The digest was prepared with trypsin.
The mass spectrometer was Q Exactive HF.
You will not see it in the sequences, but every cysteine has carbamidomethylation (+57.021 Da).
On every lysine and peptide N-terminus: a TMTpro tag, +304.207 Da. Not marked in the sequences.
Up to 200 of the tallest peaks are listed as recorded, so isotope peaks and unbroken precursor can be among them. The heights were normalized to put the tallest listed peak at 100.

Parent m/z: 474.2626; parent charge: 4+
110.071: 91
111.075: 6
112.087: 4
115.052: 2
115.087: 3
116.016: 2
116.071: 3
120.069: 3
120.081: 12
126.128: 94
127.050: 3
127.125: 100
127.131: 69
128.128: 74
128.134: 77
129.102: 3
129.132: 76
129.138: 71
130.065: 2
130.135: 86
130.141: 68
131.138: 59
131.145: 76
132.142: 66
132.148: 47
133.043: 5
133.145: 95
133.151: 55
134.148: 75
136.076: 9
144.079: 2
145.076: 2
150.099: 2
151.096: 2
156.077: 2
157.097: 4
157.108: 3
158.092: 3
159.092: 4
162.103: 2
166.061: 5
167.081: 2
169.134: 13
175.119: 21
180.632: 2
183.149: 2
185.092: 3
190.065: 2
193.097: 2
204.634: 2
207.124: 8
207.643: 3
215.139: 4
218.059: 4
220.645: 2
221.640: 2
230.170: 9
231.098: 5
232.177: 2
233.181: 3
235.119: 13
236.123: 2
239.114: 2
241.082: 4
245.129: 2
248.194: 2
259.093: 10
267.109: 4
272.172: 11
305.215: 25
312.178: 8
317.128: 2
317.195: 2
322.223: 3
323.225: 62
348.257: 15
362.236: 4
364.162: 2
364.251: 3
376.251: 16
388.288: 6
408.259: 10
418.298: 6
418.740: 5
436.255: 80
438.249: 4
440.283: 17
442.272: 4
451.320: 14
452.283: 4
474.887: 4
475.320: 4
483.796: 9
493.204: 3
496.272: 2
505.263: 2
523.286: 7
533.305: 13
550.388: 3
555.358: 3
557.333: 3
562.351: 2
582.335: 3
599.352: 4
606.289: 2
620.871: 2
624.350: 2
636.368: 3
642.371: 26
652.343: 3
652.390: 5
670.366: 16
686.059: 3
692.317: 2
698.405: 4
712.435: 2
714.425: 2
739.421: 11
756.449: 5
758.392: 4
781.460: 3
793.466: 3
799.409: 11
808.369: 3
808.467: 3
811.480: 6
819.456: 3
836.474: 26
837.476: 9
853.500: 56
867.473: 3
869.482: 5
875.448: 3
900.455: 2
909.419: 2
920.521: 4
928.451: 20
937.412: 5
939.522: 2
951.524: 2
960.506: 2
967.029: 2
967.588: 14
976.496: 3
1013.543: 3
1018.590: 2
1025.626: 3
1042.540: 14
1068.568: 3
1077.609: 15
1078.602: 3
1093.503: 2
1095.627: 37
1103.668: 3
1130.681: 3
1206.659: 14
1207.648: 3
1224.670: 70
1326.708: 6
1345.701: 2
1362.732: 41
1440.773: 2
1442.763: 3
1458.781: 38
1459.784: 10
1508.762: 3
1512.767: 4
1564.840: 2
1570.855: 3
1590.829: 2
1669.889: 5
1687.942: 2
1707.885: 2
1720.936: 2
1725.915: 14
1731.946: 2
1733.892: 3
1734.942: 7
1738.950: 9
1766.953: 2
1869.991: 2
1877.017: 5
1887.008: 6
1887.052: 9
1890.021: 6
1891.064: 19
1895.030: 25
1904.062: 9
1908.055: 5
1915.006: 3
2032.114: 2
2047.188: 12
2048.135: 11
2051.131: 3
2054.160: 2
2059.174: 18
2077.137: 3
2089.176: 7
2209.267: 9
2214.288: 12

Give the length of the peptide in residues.
Its length is 13 residues.

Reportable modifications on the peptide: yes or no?
No, nothing to report.

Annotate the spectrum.
reporter (127.13); reporter (133.15); reporter (126.13); imm H (110.07); reporter (130.14); b1 (436.26); reporter (128.13); reporter (129.13); reporter (131.15); reporter (134.15); reporter (128.13); reporter (129.14); y10 (1224.67); reporter (127.13); reporter (130.14); reporter (132.14); reporter (131.14); y7 (853.50); reporter (133.15); reporter (132.15); y12 (1458.78); y9 (1095.63); y7-NH3 (836.47); a3 (642.37); tag ion (305.22); y1 (175.12); b5 (928.45); b3 (670.37); y9-H2O (1077.61); y10-H2O (1206.66); internal-PH (235.12); b2 (533.31); y2 (272.17); y6-NH3 (739.42); b4 (799.41); internal-EE (259.09); a1 (408.26); y12 isotope (1459.78); y7-NH3 isotope (837.48); y8++ (483.80); internal-PH-CO (207.12); imm H isotope (111.08); internal-EE-CO (231.10); y5-NH3 (652.39); y7-NH3++ (418.74); y6 (756.45); internal-HE (267.11); imm R-NH3 (112.09); internal-EE-H2O (241.08); internal-PS-CO (157.10); internal-PHEE (493.20); internal-PS (185.09); y1-H2O (157.11); y10-NH3 (1207.65); y1-NH3 (158.09); internal-PSLQR (582.34); y12-H2O (1440.77); internal-PHE (364.16); internal-PH isotope (236.12); internal-PHEEL (606.29); internal-HE-CO (239.11); a5 (900.46); internal-PS-H2O (167.08)

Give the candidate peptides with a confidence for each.
MPHEELPSLQRPR
Posterior probability: 99%

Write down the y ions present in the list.
y1, y2, y6, y7, y8, y9, y10 and y12.

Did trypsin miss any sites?
None present.